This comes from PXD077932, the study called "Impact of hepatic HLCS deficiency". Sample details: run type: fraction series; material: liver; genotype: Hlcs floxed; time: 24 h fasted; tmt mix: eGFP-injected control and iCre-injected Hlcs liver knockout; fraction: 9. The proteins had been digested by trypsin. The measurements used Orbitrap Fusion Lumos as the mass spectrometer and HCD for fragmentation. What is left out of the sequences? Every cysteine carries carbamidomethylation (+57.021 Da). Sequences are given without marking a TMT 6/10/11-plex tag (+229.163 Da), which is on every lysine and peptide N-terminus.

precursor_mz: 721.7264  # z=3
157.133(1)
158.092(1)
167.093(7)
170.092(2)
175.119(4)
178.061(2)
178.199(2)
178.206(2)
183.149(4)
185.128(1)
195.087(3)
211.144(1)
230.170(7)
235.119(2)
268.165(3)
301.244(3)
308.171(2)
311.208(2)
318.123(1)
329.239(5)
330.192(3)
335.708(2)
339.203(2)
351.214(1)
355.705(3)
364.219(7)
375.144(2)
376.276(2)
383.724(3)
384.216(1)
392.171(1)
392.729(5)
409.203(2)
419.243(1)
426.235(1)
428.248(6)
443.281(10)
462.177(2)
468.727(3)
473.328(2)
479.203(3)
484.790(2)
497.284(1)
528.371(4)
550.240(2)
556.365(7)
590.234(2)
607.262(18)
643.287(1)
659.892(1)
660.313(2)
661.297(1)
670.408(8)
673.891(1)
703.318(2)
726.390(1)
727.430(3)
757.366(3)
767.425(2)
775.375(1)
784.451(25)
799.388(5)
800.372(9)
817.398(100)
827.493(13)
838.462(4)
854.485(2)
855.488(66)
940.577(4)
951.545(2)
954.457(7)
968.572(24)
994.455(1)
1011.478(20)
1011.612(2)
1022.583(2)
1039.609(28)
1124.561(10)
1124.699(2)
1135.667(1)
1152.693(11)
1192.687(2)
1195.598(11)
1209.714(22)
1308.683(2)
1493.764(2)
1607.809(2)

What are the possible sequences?
VNINGGAIALGHPLGASGCR (confidence 99%)

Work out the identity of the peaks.
y8 817.398; b7 855.488; b9 1039.609; b6 784.451; b8 968.572; b11 1209.714; y10 1011.478; y6 607.262; a7 827.493; y12 1195.598; b10 1152.693; b2 443.281; y11 1124.561; y8-NH3 800.372; b4 670.408; b3 556.365; intact tag 230.170; int(GH-CO) 167.093; y9 954.457; y8-H2O 799.388; b1 329.239; int(PL-CO) 183.149; b7-NH3 838.462; a3 528.371; a8 940.577; y1 175.119; a1 301.244; y9-H2O++ 468.727; int(PLG) 268.165; int(GH) 195.087; b5 727.430; y4 479.203; y13 1308.683; int(HP) 235.119; y5 550.240; y3-NH3 375.144; y6-NH3 590.234; y4-NH3 462.177; int(PLGA) 339.203; y8++ 409.203; a9 1011.612; b8-NH3 951.545; b6-NH3 767.425; b11-NH3 1192.687; y17 1607.809; b9-NH3 1022.583; int(LGH) 308.171; a10 1124.699; y16 1493.764; y7-NH3 703.318; int(PL) 211.144; int(AI) 185.128; y3 392.171; int(AI-CO) 157.133; int(PLGAS) 426.235; y2-NH3 318.123; y10-NH3 994.455; b12++ 673.891; b10-NH3 1135.667; y1-NH3 158.092